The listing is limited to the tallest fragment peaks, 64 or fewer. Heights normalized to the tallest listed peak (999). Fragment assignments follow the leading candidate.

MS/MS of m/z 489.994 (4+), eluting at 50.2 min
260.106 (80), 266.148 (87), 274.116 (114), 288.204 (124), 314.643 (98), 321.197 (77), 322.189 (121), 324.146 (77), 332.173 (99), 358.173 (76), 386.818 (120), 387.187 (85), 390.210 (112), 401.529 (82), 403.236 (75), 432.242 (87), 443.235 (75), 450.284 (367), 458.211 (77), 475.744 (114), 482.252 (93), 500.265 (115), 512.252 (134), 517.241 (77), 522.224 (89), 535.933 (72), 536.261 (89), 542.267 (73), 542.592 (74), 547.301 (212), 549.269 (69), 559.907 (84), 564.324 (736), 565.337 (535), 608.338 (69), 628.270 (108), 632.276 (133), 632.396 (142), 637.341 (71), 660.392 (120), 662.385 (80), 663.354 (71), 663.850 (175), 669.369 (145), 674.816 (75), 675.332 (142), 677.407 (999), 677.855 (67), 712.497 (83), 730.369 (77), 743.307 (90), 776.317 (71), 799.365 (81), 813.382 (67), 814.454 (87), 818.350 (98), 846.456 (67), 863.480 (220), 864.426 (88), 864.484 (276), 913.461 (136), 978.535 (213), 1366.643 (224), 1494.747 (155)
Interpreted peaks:
322.189  y2 +FR
450.284  y3 +K
564.324  y4 +N
677.407  y5 +L
863.480  y6 +W
432.242  y6²⁺
978.535  y7 +D
1366.643  y10 +EC(+57.02)V
1494.747  y11 +K
547.301  y4-NH3
660.392  y5-NH3
846.456  y6-NH3
674.816  y10-H2O²⁺
675.332  y10-NH3²⁺
632.276  b10-NH3²⁺
260.106  internal-C(+57.02)V
387.187  internal-EKE
390.210  internal-NKF
517.241  internal-KEC(+57.02)V
Proposed sequence: GYLEKEC(+57.02)VDWLNKFR
Confidence in the match: 99%
Elemental formula: C89H133N23O25S | Calculated monoisotopic mass: 1955.9564 Da | Matched intensity: 47% | Bonds covered: 8 of 14 | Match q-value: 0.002 | Neutral mass: 1955.947 Da | Residues the ladder does not order: G1-E4, E6-V8, F14-R15

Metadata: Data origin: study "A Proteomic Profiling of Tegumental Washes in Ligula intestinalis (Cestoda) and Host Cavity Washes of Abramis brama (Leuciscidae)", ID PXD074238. Sample details: extract: PBS wash with protease inhibitors. Digestion: trypsin. Spectra from timsTOF Pro.